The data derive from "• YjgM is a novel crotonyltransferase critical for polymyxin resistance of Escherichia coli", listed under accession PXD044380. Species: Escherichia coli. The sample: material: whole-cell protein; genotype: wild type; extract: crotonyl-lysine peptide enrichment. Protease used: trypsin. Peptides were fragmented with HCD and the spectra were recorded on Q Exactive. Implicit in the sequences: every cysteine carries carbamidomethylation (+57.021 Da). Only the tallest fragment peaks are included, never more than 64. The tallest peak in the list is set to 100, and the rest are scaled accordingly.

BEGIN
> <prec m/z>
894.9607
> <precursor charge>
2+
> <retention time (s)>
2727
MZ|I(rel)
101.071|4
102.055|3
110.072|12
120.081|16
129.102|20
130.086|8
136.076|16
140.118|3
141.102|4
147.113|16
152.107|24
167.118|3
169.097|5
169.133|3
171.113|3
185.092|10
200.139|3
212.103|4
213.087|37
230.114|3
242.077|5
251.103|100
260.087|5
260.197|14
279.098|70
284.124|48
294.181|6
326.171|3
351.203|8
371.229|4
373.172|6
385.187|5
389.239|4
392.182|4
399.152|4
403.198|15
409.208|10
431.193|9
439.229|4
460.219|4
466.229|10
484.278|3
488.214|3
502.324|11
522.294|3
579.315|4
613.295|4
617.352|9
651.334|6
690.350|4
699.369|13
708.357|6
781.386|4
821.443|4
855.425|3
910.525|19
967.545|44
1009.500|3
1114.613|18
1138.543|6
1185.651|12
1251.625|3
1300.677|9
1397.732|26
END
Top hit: DYLPDAFGPK[Crotonyl]DLEIK
Confidence: 99%
Mods: crotonylation on K10
Elemental formula: C84H125N17O26
Monoisotopic mass: 1787.8982 Da
Cleavages seen: 12 of 14
From protein: Cytidine deaminase (cdd, P0ABF6)
Protein positions: 159-173
Species: Escherichia coli
Order not shown by the fragments: D1-Y2, P9-K10
Ion assignments: 147.113 (y1) | 260.197 (y2) | 389.239 (y3) | 502.324 (y4) | 617.352 (y5) | 910.525 (y7) | 967.545 (y8) | 484.278 (y8^2+) | 1114.613 (y9) | 1185.651 (y10) | 1300.677 (y11) | 1397.732 (y12) | 699.369 (y12^2+) | 279.098 (b2) | 392.182 (b3) | 129.102 (y1-H2O) | 130.086 (y1-NH3) | 371.229 (y3-H2O) | 251.103 (a2) | 185.092 (int PD-CO) | 213.087 (int PD) | 284.124 (int PDA) | 294.181 (int PK[Crotonyl]) | 326.171 (int LPD) | 351.203 (int GPK[Crotonyl]) | 409.208 (int PK[Crotonyl]D) | 431.193 (int PDAF) | 466.229 (int GPK[Crotonyl]D) | 488.214 (int PDAFG) | 522.294 (int PK[Crotonyl]DL) | 651.334 (int PK[Crotonyl]DLE) | 102.055 (immonium E) | 120.081 (immonium F) | 136.076 (immonium Y)